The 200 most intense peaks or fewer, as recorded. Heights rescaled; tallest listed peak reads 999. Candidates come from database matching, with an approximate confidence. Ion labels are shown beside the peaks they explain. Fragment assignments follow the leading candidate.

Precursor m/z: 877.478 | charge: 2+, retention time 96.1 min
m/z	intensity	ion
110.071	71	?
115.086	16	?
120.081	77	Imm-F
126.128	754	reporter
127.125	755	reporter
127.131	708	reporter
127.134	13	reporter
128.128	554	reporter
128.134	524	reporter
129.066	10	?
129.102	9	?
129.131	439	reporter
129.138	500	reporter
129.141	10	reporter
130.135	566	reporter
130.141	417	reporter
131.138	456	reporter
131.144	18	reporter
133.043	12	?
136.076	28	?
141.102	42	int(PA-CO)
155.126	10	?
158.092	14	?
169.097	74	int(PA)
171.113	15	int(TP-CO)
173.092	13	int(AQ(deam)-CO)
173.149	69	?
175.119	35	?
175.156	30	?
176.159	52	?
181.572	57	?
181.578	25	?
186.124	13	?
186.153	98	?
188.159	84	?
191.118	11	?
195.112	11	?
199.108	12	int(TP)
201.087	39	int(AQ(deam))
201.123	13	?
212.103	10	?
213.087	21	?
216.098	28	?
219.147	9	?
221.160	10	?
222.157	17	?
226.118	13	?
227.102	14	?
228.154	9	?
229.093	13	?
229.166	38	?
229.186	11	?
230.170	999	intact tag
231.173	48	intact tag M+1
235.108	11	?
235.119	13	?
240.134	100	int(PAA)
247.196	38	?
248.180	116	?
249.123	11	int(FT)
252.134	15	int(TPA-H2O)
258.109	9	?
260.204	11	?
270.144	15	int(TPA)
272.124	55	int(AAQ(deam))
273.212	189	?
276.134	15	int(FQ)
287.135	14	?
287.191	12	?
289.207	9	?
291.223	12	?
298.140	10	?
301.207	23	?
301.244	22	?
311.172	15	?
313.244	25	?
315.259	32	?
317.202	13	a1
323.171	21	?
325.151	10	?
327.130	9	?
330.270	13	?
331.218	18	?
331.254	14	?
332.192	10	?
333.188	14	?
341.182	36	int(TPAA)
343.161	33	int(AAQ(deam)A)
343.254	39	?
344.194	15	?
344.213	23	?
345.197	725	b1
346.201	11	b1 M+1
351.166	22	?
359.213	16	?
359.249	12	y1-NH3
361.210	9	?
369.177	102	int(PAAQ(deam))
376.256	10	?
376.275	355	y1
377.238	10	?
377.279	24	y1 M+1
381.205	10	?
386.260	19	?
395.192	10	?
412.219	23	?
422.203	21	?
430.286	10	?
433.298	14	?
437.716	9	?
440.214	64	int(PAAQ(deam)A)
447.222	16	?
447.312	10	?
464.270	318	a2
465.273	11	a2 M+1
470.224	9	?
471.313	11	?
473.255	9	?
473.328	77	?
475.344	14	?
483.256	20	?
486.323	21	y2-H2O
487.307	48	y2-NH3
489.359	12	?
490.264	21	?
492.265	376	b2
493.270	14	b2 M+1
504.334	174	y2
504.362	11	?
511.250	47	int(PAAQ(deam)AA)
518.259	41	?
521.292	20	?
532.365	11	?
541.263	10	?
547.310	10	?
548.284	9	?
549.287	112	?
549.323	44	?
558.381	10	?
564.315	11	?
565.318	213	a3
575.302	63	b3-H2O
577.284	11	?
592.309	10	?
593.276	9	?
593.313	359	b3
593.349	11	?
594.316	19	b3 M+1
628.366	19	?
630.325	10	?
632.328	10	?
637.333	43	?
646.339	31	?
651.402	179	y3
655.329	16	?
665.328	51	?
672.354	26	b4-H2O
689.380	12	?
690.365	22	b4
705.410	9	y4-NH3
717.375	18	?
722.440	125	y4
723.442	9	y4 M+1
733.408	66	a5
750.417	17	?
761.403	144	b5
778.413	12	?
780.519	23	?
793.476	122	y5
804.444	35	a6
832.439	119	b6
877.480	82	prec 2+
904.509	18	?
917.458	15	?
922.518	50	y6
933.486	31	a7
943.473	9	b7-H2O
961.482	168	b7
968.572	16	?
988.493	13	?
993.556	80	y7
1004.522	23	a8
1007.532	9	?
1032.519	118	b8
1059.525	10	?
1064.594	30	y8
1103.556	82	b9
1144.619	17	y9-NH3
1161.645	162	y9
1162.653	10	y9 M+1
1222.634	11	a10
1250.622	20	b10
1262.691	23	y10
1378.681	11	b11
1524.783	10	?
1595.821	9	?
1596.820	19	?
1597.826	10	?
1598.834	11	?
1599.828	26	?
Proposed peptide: (tmt)-DFTPAAQ(deam)AAFQK(tmt) (confidence 99%)
Mods: a TMT 6/10/11-plex tag on the N-terminus, deamidation on Q7 and a TMT 6/10/11-plex tag on K12
Calculated monoisotopic mass: 1752.9452 Da
Bonds covered: 11 of 11
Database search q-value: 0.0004
Observed mass: 1752.941 Da

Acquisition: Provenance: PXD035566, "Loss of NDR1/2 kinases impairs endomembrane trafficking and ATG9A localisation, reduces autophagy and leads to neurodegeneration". The sample was taken from Mus musculus. Sample conditions: strain: C57BL/6J background; material: hippocampus; time: postnatal day 20; extract: total proteome (phospho-enrichment flow-through), high-pH reversed-phase fraction; tmt mix: 5 control and 5 Ndr1/2 double knockout hippocampi; fraction: high-pH fraction 4. The sample was digested using trypsin. Fragment spectra were generated by HCD and measured on Orbitrap Eclipse.